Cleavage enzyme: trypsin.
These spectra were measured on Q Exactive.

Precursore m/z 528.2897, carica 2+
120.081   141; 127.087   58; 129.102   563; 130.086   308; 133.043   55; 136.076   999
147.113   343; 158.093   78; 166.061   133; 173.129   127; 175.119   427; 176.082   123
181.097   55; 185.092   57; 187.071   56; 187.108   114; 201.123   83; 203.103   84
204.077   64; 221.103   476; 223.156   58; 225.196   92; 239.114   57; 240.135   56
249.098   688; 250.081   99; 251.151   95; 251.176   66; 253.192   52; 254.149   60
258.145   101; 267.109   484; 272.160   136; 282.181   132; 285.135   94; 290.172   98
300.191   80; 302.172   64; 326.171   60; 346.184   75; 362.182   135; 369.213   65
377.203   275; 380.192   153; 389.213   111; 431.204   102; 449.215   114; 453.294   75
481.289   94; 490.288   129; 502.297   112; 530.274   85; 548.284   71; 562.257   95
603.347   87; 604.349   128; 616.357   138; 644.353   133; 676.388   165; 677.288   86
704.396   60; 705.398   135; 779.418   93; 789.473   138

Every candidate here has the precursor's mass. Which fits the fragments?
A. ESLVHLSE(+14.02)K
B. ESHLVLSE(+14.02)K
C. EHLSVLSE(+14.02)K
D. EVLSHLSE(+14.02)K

C, sequence EHLSVLSE(+14.02)K.

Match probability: 0.90
Identified fragments:
129.102	y1-H2O+
130.086	y1-NH3+
147.113	y1+
239.114	a2+
249.098	b2-H2O+
267.109	b2+
272.160	y2-H2O+
282.181	internal LSV-H2O
290.172	y2+
300.191	internal LSV
362.182	b3-H2O+
377.203	y3+
380.192	b3+
449.215	b4-H2O+
490.288	y4+
548.284	b5-H2O+
676.388	y6+
789.473	y7+